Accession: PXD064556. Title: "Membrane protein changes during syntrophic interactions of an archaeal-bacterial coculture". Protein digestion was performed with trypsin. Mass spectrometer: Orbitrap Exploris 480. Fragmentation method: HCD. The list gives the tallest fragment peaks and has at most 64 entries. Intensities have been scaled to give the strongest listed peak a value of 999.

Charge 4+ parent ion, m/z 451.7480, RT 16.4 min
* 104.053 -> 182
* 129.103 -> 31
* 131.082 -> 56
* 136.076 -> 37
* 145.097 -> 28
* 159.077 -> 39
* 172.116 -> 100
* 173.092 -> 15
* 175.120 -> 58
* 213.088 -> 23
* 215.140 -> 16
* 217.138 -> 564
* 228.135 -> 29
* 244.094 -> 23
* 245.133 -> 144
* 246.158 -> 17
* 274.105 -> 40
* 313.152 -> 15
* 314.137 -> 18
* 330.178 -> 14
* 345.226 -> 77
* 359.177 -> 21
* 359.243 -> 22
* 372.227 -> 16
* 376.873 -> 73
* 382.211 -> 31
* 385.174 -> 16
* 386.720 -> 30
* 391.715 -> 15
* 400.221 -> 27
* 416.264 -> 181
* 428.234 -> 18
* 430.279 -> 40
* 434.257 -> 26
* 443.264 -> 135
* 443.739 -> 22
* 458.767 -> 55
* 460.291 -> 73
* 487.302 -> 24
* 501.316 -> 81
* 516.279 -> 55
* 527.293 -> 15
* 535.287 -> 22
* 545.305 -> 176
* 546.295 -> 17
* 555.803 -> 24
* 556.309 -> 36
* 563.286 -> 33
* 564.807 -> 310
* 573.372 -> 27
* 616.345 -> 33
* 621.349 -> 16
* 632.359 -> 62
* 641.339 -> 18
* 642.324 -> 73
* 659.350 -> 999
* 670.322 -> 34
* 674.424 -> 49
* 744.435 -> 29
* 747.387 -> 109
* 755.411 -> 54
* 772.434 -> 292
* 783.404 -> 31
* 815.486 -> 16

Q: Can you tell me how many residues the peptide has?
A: It contains 17 residues.

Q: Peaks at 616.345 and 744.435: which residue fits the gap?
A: A residue mass of 128.095, that of lysine (K), matches the observed gap of 128.090.

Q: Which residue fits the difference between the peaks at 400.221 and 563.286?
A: With a residue mass of 163.063, tyrosine (Y) matches the gap of 163.065.

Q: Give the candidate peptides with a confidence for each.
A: TAGGLYIPDTAKEKPSR (confidence 99%)

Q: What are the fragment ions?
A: 136.076: immonium Y, 145.097: a2, 173.092: b2, 175.120: y1, 228.135: int(GGL), 314.137: int(PDT), 372.227: a5, 376.873: y10+++, 382.211: b5-H2O, 385.174: int(PDTA), 400.221: b5, 458.767: y8++, 487.302: y4, 516.279: y9++, 535.287: a6, 555.803: y10-H2O++, 563.286: b6, 564.807: y10++, 616.345: y5, 621.349: y11++, 744.435: y6, 755.411: b8-H2O, 815.486: y7
Apparently also in the isolation window: MLNEAGLR (2+, m/z 452.24): 245.133: b2, 345.226: y3, 359.177: b3, 416.264: y4, 545.305: y5, 659.350: y6, 772.434: y7